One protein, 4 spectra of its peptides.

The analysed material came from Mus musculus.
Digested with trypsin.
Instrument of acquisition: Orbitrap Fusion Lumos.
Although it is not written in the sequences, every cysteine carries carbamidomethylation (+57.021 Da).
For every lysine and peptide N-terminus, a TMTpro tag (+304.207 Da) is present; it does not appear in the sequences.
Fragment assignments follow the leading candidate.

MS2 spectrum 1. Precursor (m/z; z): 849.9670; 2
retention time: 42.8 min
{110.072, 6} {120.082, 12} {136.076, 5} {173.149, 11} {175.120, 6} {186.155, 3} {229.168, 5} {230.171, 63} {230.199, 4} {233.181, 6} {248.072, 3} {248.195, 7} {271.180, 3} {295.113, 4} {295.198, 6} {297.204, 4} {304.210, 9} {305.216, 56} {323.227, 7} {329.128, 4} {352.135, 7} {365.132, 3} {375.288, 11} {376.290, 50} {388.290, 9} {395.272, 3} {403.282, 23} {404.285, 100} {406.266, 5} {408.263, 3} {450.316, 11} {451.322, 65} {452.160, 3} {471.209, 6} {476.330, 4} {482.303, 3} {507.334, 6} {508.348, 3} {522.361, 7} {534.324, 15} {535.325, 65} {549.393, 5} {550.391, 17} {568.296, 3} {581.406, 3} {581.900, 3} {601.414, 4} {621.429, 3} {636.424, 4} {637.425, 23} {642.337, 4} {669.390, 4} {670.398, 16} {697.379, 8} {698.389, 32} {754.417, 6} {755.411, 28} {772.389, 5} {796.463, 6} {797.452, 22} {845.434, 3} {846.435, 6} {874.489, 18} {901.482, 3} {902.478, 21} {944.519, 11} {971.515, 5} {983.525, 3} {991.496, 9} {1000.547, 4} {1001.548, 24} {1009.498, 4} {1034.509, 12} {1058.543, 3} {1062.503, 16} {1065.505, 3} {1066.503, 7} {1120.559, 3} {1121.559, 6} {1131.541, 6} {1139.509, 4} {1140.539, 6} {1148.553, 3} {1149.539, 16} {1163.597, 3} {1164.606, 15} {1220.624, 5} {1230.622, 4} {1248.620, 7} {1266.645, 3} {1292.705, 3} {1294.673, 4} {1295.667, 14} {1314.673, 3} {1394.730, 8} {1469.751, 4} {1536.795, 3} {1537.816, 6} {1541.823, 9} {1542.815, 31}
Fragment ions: 451.322 y1; 550.391 y2; 637.425 y3; 797.452 y4; 944.519 y5; 1001.548 y6; 1164.606 y7; 1295.667 y8; 404.285 b1; 535.325 b2; 698.389 b3; 755.411 b4; 902.478 b5; 1062.503 b6; 1149.539 b7; 1248.620 b8; 983.525 y6-H2O; 1131.541 b7-H2O; 376.290 a1; 507.334 a2; 670.398 a3; 874.489 a5; 1220.624 a8; 248.072 int CS; 295.113 int MY; 352.135 int MYG; 365.132 int GFC; 452.160 int GFCS; 120.082 F immonium; 136.076 Y immonium; 305.216 cleaved tag
Hits: {"VMYGFCSVK": "99%"}

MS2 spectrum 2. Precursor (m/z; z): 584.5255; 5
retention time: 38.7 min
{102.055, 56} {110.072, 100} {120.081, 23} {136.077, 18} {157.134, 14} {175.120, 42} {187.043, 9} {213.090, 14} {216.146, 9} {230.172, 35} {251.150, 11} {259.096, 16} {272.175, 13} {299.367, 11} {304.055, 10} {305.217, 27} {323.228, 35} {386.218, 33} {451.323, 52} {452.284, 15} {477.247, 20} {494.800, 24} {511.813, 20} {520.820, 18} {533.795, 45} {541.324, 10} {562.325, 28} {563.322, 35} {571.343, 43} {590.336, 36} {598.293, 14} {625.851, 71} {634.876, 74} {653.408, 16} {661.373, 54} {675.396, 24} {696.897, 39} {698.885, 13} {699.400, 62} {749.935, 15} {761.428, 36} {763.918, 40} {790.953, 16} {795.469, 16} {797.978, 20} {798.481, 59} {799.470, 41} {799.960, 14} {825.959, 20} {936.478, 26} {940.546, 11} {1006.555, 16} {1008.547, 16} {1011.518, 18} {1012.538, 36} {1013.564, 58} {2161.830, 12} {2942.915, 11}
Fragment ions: 175.120 y1; 272.175 y2; 386.218 y3; 598.293 y5; 477.247 y8++; 533.795 y9++; 590.336 y10++; 625.851 y11++; 661.373 y12++; 696.897 y13++; 761.428 y14++; 520.820 b4++; 634.876 b6++; 699.400 b7++; 763.918 b8++; 936.478 y8-NH3; 511.813 b4-H2O++; 825.959 b10-H2O++; 102.055 E immonium; 305.217 cleaved tag
Hits: {"KSESEVEEAAAIIAQRPDNPR": "99%"}

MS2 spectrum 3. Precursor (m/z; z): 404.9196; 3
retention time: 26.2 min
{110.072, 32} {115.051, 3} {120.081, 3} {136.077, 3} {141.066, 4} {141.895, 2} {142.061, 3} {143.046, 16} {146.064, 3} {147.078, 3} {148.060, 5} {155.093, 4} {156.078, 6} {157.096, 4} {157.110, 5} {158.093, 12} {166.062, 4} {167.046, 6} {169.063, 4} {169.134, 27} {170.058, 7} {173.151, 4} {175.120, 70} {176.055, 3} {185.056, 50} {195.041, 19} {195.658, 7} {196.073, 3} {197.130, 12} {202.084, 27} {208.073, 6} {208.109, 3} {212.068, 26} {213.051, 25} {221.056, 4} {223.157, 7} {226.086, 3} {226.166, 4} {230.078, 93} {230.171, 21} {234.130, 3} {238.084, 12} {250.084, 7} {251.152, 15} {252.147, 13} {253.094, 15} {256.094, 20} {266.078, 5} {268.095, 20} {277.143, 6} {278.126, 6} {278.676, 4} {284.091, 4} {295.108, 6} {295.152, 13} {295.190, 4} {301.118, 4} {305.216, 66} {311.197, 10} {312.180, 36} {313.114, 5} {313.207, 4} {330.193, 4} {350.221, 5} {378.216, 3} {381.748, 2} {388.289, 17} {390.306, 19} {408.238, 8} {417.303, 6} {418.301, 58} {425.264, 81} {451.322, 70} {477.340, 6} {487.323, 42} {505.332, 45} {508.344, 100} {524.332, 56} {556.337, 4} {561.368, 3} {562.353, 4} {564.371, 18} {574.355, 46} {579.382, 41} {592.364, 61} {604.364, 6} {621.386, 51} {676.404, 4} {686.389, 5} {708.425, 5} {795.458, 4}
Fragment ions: 175.120 y1; 312.180 y2; 425.264 y3; 524.332 y4; 621.386 y5; 311.197 y5++; 708.425 y6; 795.458 y7; 418.301 b1; 505.332 b2; 592.364 b3; 157.110 y1-H2O; 158.093 y1-NH3; 295.152 y2-NH3; 408.238 y3-NH3; 604.364 y5-NH3; 487.323 b2-H2O; 574.355 b3-H2O; 390.306 a1; 477.340 a2; 564.371 a3; 169.134 int PV-CO; 197.130 int PV; 223.157 int LH-CO; 251.152 int LH; 350.221 int VLH; 110.072 H immonium; 305.216 cleaved tag
Hits: {"LSSPVLHR": "99%"}

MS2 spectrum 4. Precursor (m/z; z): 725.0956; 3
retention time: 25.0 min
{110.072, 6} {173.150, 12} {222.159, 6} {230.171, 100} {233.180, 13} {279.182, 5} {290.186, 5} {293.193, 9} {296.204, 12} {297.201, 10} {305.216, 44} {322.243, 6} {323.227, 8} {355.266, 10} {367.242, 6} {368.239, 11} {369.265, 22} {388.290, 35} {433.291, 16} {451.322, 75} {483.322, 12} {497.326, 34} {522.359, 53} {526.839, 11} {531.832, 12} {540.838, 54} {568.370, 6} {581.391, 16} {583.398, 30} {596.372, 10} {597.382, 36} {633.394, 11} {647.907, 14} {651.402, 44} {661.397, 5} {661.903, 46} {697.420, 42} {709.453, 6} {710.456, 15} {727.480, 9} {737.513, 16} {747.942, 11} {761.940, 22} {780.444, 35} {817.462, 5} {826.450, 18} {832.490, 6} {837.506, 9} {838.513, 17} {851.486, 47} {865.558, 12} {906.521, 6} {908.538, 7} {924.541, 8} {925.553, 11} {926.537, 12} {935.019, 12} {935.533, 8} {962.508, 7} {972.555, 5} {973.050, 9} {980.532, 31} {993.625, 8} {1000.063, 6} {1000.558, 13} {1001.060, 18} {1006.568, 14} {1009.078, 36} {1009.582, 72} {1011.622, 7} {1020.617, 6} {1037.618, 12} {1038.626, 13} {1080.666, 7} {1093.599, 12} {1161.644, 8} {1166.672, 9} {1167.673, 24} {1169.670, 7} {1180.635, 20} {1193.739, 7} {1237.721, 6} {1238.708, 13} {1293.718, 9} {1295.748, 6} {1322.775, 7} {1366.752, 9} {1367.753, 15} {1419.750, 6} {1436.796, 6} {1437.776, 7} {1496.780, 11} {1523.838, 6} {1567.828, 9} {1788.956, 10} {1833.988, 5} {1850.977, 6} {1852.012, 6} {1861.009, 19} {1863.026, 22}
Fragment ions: 451.322 y1; 522.359 y2; 651.402 y3; 780.444 y4; 851.486 y5; 980.532 y6; 1093.599 y7; 1180.635 y8; 737.513 b1; 369.265 b1++; 865.558 b2; 433.291 b2++; 993.625 b3; 497.326 b3++; 1080.666 b4; 540.838 b4++; 1193.739 b5; 597.382 b5++; 1322.775 b6; 661.903 b6++; 697.420 b7++; 761.940 b8++; 826.450 b9++; 633.394 y3-H2O; 962.508 y6-H2O; 1419.750 y10-NH3; 531.832 b4-H2O++; 817.462 b9-H2O++; 305.216 cleaved tag
Hits: {"KQQSLEAEEAK": "99%"}

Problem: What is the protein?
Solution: Drebrin (Dbn1, Q9QXS6).

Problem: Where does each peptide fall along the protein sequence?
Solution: VMYGFCSVK (63-71), LSSPVLHR (140-147), KQQSLEAEEAK (238-248), KSESEVEEAAAIIAQRPDNPR (271-291).

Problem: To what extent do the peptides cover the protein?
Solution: 49 of 706 residues; coverage 7%.